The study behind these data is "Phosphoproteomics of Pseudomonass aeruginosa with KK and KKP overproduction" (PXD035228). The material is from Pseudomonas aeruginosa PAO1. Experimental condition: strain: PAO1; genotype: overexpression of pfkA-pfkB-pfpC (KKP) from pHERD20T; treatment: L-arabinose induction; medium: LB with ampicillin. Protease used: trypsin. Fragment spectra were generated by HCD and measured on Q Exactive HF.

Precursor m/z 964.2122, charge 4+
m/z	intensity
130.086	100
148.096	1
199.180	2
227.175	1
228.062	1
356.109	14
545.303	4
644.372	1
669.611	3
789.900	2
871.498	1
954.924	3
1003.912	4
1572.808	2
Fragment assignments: {"1003.912": "y19++", "669.611": "y19+++", "227.175": "b2+ +LL", "789.900": "b16++", "954.924": "y19-H3PO4++", "199.180": "a2+"}
Putative IDs: {"LLATQPHGLISGSGMDVGLPDGQMGNS(+79.97)EVGHMNLGAGR": "tentative"}